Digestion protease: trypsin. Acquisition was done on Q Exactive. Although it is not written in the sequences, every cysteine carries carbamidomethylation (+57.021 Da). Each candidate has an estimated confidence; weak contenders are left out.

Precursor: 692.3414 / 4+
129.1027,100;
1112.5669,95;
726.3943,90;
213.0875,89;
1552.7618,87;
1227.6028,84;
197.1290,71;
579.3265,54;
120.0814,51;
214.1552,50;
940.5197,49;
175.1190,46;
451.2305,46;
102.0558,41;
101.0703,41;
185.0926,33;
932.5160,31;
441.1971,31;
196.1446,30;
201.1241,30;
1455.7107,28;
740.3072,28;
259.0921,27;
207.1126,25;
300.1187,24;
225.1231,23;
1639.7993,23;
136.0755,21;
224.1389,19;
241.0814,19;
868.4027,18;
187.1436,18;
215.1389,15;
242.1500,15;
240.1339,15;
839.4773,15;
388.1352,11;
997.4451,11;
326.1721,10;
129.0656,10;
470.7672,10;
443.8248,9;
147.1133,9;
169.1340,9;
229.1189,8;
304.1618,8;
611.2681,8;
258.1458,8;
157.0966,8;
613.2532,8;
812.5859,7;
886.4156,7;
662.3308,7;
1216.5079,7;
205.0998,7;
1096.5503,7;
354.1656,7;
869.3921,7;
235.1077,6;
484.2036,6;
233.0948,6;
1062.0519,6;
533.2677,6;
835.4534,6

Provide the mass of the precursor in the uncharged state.
From (m/z − 1.00728) × 4 we get 2765.336 Da.

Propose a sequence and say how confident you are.
QLEEEEKQLSPDLDGDTLFKFER (firm)

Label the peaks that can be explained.
101.0703: a1, 102.0558: immonium E, 120.0814: immonium F, 157.0966: SP-CO internal, 175.1190: y1, 185.0926: SP internal, 187.1436: TL-CO internal, 197.1290: TL-H2O internal, 201.1241: LS internal, 213.0875: PD internal, 214.1552: a2, 215.1389: TL internal, 224.1389: b2-H2O, 225.1231: b2-NH3, 229.1189: DL internal, 240.1339: EK-H2O internal, 241.0814: EE-H2O internal, 242.1500: b2, 258.1458: EK internal, 259.0921: EE internal, 300.1187: SPD internal, 304.1618: y2, 326.1721: PDL internal, 354.1656: b3-NH3, 388.1352: EEE internal, 441.1971: PDLD internal, 451.2305: y3, 470.7672: y7²⁺, 579.3265: y4, 611.2681: b5-H2O, 662.3308: y11-NH3²⁺, 726.3943: y5, 740.3072: b6-H2O, 839.4773: y6, 868.4027: b7-H2O, 869.3921: b7-NH3, 886.4156: b7, 940.5197: y7, 997.4451: b8-NH3, 1112.5669: y9, 1227.6028: y10, 1455.7107: y12, 1552.7618: y13, 1639.7993: y14